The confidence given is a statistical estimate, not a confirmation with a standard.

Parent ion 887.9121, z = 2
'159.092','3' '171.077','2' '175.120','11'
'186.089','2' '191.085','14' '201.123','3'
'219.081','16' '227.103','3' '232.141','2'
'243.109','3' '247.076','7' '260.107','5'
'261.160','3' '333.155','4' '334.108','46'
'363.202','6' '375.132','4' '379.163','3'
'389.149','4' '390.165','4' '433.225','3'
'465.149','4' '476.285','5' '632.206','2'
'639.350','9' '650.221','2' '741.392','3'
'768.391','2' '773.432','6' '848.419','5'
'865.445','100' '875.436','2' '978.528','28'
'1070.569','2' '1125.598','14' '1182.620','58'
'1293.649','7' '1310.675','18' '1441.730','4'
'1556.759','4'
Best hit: SMDMQGFIPEYLSTR - 0.99
Formula: C77H119N19O25S2
Calculated monoisotopic mass: 1773.8066 Da
Explained intensity: 92%
Backbone bonds with an ion: 12 of 14
Peptide ends: one end was not made by the enzyme
Order not shown by the fragments: S1-M2, S13-T14
Peak labels:
175.120 y1 +R
363.202 y3 +ST
476.285 y4 +L
639.350 y5 +Y
768.391 y6 +E
865.445 y7 +P
433.225 y7(2+)
978.528 y8 +I
1125.598 y9 +F
1182.620 y10 +G
1310.675 y11 +Q
1441.730 y12 +M
1556.759 y13 +D
219.081 b2 +SM
334.108 b3 +D
465.149 b4 +M
848.419 y7-NH3
1293.649 y11-NH3
191.085 a2
186.089 int(QG)
201.123 int(LS)
227.103 int(PE)
247.076 int(MD)
260.107 int(MQ)
261.160 int(FI)
333.155 int(QGF)
375.132 int(DMQ)
390.165 int(PEY)

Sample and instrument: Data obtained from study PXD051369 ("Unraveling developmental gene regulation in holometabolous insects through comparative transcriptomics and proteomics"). The sample comes from Bombyx mori. Experimental condition: material: whole animal; time: pupa, day 3 post-pupation; stage: pupa. Proteolysis: trypsin. The instrument was Orbitrap Exploris 480, and the fragmentation method was HCD.